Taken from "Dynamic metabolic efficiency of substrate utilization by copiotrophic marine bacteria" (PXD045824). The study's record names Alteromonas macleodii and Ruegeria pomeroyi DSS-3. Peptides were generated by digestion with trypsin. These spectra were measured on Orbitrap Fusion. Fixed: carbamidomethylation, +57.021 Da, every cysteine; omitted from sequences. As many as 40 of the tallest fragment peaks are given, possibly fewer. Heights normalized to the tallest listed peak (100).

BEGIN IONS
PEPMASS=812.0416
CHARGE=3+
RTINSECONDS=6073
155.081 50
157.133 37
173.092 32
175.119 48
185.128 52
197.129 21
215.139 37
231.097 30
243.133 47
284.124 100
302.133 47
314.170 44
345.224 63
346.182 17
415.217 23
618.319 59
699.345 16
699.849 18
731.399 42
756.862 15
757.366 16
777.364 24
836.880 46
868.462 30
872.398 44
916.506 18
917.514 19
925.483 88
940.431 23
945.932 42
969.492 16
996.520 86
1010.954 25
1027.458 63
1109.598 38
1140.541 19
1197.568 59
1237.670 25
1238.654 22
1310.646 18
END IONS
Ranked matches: {"ATELEFACDCGALAGHLSADAVR": "99%"}
Mods: only the fixed ones | Elemental formula: C101H160N30O36S2 | Calculated mass: 2433.1053 Da | Error: -1.0 ppm | Explained intensity: 69% | Bond coverage: 17 of 22 | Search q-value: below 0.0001 | Protein: CENP-V/GFA domain-containing protein (SPO1290, Q5LTX0) | Protein positions: 6-28 | Protein's organism: Ruegeria pomeroyi | Observed mass: 2433.103 Da | Stretches of unproven order: A1-T2, G11-A12, S18-D20, A21-V22
Peak annotations:
284.124  b3-H2O
925.483  y9
996.520  y10
345.224  y3
618.319  y6
155.081  b2-H2O
175.119  y1
302.133  b3
243.133  int EL
836.880  y16²⁺
872.398  y17²⁺
731.399  y7
945.932  y18²⁺
1109.598  y11
215.139  int EL-CO
173.092  b2
231.097  int TE
868.462  y8
1237.670  y13
415.217  b4
699.849  y14²⁺ 13C
699.345  y14²⁺
757.366  y15²⁺ 13C
756.862  y15²⁺
Looks chimeric with: ALEIGLSYCSAIGGGR [z=2] - b2 185.128, b3 314.170, y4 346.182, y8 777.364, y9 940.431, y10 1027.458, y11 1140.541, y12 1197.568, y13 1310.646